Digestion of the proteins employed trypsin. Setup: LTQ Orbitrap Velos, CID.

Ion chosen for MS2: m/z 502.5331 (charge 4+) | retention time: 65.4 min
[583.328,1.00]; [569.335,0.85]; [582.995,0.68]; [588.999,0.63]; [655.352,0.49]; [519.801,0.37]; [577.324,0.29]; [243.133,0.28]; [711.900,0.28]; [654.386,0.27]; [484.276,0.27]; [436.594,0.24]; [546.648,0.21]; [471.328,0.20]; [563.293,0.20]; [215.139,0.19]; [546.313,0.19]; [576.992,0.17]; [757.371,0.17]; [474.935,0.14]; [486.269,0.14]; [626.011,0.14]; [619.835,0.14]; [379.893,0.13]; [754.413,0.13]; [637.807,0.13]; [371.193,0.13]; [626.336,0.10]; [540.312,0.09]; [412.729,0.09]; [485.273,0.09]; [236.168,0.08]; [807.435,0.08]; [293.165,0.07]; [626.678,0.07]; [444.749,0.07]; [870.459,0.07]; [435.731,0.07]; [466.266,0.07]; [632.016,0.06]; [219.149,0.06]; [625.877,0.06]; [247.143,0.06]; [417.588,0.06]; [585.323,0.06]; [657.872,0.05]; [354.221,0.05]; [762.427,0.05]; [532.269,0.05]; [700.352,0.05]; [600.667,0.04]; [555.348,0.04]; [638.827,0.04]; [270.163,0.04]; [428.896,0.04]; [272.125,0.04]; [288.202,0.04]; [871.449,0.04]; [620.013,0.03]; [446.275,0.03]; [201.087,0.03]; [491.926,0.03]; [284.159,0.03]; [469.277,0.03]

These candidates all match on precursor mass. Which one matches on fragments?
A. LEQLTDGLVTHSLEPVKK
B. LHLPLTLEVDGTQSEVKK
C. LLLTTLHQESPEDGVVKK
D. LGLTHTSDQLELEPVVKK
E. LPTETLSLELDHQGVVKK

A.

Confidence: 99%
Ion assignments: {"215.14": "a2", "236.17": "y4++", "243.13": "b2", "371.19": "b3", "379.89": "y10+++", "417.59": "y11+++", "436.59": "y12+++", "466.27": "b4-H2O", "469.28": "y8++", "471.33": "y4", "474.94": "y13+++", "484.28": "b4", "519.80": "y9++", "546.31": "y15+++", "546.65": "y15+++ iso1", "569.34": "y10++", "585.32": "b5", "589.00": "y16+++", "625.88": "y11++", "632.02": "y17+++", "638.83": "b12-H2O++", "654.39": "y12++", "700.35": "b6", "711.90": "y13++", "757.37": "b7", "762.43": "y14++", "870.46": "b8"}